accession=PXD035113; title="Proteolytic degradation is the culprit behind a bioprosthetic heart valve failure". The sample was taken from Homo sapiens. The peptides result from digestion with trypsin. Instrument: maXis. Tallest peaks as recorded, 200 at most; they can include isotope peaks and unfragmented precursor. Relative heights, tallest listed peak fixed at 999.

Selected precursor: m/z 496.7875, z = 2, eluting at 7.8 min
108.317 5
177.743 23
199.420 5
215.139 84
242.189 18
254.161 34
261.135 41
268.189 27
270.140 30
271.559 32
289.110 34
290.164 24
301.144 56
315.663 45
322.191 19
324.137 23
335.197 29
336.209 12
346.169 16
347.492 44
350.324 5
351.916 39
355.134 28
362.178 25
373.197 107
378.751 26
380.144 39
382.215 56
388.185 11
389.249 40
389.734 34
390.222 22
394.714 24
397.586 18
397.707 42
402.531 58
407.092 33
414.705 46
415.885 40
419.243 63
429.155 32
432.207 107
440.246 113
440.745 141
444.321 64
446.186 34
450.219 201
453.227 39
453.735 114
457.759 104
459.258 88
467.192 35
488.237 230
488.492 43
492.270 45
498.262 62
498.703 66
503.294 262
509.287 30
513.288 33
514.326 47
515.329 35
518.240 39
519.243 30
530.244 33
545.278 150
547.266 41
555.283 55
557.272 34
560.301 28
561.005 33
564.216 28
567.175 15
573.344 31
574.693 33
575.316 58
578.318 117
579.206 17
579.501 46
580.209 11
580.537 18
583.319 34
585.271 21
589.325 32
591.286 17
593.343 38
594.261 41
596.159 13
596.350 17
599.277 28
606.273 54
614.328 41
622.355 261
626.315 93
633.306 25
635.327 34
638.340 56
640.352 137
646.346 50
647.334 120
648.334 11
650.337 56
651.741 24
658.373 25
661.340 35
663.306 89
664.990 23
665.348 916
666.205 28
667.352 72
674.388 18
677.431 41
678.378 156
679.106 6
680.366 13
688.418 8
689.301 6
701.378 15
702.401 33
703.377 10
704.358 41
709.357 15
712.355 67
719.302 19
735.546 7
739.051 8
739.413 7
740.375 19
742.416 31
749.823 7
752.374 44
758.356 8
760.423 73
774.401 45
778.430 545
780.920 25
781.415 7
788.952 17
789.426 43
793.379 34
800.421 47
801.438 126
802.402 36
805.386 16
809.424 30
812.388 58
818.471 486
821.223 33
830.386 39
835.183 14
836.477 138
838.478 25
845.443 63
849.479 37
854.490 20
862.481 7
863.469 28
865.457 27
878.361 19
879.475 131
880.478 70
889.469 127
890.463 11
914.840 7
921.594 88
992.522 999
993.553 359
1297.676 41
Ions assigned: 335.20 y3, 450.22 y4, 578.32 y5, 665.35 y6, 778.43 y7, 879.48 y8, 440.25 y8++, 215.14 b2, 658.37 b6, 432.21 y4-H2O, 560.30 y5-H2O, 647.33 y6-H2O, 760.42 y7-H2O, 648.33 y6-H2O 13C, 880.48 y8 13C
Sequence: LTISKDTSK
Certainty: 0.99
Chemical formula: C42H77N11O16
Theoretical neutral mass: 991.5550 Da
Share of listed intensity explained: 23%
Backbone bonds with an ion: 6 of 8
Neutral mass: 991.560 Da